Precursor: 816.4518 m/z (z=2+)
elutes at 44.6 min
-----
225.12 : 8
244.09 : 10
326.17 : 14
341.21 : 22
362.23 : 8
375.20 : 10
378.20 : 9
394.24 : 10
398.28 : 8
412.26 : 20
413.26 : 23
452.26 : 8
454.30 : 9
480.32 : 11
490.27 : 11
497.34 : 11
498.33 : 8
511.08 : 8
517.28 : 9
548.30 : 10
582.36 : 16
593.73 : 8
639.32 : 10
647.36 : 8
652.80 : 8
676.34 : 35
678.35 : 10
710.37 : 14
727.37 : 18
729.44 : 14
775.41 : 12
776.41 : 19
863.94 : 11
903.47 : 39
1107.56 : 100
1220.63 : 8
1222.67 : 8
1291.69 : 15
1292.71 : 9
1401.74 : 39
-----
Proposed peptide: VLQALGFQVEGLMAR
P(correct): 0.99
PTMs: none; Chemical formula: C73H122N20O20S; Error: +1.6 ppm; Matched intensity: 58%; Bonds covered: 9 of 14; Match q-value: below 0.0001; Protein match: Arylamine N-acetyltransferase (CCNA_01634, A0A0H3C732); Species: Caulobacter vibrioides; Measured neutral mass: 1630.889 Da
Peak identities:
m/z 341.21: b3
m/z 375.20: internal FQV
m/z 394.24: b4-H2O
m/z 412.26: b4
m/z 490.27: y4
m/z 582.36: b6
m/z 676.34: y6
m/z 710.37: y13^2
m/z 729.44: b7
m/z 775.41: y7
m/z 903.47: y8
m/z 1107.56: y10
m/z 1220.63: y11
m/z 1291.69: y12
m/z 1401.74: y13-H2O

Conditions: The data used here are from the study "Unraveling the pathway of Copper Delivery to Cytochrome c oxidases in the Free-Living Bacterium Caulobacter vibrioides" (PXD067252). Species of origin: Caulobacter vibrioides NA1000. Experimental condition: strain: NA1000; material: whole cells. Proteins were digested with trypsin. Instrument used: timsTOF Pro.